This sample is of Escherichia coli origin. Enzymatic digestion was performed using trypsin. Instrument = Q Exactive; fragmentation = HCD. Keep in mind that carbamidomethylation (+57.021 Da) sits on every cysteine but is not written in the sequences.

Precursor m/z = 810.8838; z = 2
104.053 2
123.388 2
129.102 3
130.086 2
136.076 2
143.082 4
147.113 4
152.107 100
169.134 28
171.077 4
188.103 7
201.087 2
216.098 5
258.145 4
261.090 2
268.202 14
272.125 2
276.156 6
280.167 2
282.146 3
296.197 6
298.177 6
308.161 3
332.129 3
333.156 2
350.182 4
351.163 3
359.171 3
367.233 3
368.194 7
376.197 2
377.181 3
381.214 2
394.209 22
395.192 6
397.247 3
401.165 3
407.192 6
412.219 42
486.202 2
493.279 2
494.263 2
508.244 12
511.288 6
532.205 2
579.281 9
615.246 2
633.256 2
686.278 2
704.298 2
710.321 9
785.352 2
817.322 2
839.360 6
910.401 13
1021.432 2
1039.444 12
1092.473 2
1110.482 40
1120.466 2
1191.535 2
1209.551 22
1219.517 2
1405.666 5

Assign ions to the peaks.
- y1, 147.11
- y2, 276.16
- y3, 407.19
- y4, 508.24
- y5, 579.28
- y6, 710.32
- y7, 839.36
- y8, 910.40
- y9, 1039.44
- y10, 1110.48
- y11, 1209.55
- y12, 1405.67
- b2, 216.10
- b3, 412.22
- b4, 511.29
- y1-H2O, 129.10
- y1-NH3, 130.09
- y2-H2O, 258.15
- y9-H2O, 1021.43
- y10-H2O, 1092.47
- y11-H2O, 1191.54
- b3-H2O, 394.21
- b3-NH3, 395.19
- b4-H2O, 493.28
- b4-NH3, 494.26
- a2, 188.10
- int. AE, 201.09
- int. EM, 261.09
- int. K(cr)V-CO, 268.20
- int. AEA, 272.13
- int. TK(cr)-H2O, 280.17
- int. K(cr)V, 296.20
- int. TK(cr), 298.18
- int. AEM, 332.13
- int. K(cr)VA, 367.23
- int. TK(cr)V, 397.25
- int. AEAE, 401.17
- immonium M, 104.05

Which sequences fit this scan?
NTK(cr)VAEAEMATMEK
Conf.: 0.99